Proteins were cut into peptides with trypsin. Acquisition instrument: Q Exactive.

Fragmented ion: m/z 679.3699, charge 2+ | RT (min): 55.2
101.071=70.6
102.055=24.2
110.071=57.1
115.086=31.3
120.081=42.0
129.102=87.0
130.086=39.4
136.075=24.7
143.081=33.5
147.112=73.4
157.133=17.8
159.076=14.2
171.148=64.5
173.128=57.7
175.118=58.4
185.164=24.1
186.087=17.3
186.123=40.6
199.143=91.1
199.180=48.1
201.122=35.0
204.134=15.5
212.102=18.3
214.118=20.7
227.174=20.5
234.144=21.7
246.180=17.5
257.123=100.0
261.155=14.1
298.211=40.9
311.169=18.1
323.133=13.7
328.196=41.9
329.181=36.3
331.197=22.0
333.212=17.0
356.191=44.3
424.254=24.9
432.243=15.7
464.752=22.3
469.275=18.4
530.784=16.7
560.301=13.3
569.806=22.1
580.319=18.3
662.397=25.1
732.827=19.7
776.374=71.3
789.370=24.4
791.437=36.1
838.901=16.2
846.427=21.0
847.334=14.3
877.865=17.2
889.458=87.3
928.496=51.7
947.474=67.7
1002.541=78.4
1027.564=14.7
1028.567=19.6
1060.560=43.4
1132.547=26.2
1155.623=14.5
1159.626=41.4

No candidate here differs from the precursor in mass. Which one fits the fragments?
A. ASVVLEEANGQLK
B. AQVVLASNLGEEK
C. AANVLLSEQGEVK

Option C. b and y ion matches: 2 for A, 2 for B and 11 for C.

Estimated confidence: secure
Marked peaks: b3 257.123 | y8 889.458 | y1-H2O 129.102 | y9 1002.541 | y1 147.112 | y7 776.374 | immonium Q 101.071 | b4 356.191 | a4 328.196 | y1-NH3 130.086 | b2 143.081 | a2 115.086 | immonium E 102.055 | b5 469.275 | y2 246.180 | y4 432.243 | y5 560.301